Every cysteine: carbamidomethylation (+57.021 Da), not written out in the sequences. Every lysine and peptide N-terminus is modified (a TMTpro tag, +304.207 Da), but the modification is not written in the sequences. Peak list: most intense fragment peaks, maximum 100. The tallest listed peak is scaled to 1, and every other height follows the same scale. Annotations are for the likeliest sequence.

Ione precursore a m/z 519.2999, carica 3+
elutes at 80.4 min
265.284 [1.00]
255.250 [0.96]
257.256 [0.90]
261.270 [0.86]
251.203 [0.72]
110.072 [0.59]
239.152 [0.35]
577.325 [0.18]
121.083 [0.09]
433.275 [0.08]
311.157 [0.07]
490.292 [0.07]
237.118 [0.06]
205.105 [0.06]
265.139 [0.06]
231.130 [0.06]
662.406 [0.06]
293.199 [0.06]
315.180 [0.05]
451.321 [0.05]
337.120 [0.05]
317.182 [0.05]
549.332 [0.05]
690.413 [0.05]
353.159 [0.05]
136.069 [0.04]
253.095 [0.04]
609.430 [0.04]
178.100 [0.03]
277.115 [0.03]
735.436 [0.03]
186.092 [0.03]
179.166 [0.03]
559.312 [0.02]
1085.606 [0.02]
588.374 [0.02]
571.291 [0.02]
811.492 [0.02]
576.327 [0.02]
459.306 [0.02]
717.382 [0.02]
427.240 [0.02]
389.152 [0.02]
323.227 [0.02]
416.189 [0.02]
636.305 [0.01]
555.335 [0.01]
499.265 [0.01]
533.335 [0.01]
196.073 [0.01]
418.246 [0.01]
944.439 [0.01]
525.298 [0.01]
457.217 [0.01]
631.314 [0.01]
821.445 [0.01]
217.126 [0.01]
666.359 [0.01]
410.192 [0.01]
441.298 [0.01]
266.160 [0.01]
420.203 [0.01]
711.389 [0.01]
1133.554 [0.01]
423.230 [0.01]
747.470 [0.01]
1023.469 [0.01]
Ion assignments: 110.072 is Imm-H | 433.275 is b1 | 451.321 is y1 | 490.292 is b2 | 525.298 is y6-NH3++ | 549.332 is a3 | 559.312 is b3-H2O | 577.325 is b3 | 588.374 is y2 | 690.413 is b4 | 735.436 is y3 | 821.445 is b5
Hits:
1. QGSLMFHK (prob. 0.85)
2. none of these (prob. 0.15)
Calculated mass: 1554.8838 Da; Mass error: -3.8 ppm; Explained intensity: 16%; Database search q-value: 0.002; Protein's organism: Cricetulus griseus; Measured neutral mass: 1554.878 Da; Termini: one end was not made by the enzyme; Stretches of unproven order: none

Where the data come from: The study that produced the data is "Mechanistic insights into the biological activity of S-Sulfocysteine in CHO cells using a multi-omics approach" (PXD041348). The material is from Cricetulus griseus. Sample conditions: run type: fraction series; strain: CHO-K1 GS; material: cells; extract: tryptic peptides, high pH reversed-phase fraction; fraction: fraction 4. Proteins were proteolysed with trypsin. MS/MS acquired on timsTOF Pro.